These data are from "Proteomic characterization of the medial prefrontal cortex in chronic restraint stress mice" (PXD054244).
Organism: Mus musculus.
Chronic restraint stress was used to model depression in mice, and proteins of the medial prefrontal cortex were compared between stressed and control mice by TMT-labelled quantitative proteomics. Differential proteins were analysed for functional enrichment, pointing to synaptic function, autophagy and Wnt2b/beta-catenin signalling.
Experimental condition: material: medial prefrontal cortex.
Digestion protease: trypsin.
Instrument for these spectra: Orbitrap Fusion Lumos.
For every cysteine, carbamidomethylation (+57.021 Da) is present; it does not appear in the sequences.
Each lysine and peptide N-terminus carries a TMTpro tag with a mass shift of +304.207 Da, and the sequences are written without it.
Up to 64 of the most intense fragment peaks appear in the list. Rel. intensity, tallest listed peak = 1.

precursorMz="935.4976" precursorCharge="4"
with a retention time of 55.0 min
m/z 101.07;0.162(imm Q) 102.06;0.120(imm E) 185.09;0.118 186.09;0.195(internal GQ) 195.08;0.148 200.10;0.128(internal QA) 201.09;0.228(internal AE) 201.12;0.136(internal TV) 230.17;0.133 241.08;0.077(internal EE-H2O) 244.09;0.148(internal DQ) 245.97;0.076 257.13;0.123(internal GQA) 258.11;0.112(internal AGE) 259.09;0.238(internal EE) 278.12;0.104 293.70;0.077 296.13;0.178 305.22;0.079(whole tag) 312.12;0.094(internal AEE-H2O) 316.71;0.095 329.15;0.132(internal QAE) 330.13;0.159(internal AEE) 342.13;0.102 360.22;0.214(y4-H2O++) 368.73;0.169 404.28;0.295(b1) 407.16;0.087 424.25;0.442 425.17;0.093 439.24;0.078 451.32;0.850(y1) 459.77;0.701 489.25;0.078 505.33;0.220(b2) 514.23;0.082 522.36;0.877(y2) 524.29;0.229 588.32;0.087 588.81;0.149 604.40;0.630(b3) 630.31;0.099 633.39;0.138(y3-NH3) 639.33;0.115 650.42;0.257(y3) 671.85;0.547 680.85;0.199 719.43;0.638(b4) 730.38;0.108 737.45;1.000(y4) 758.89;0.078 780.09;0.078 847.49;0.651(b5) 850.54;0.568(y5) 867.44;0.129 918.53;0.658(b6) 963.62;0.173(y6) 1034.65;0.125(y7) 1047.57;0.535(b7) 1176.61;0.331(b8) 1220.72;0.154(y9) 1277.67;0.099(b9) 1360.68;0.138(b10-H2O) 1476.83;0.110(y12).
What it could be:
* VTVDQAEETTVGQAEEATVGQAGEAILSQAK [very high]
PTMs: only the fixed ones
Molecular formula: C146[13C]14H266N38[15N]4O59
Calculated monoisotopic mass: 3737.9456 Da
Precursor mass error: +4.2 ppm
Share of listed intensity explained: 70%
Cleavages seen: 18 of 30
Protein match: A-kinase anchor protein 5 (Akap5, D3YVF0)
Position in protein: 394-424
Observed mass: 3737.961 Da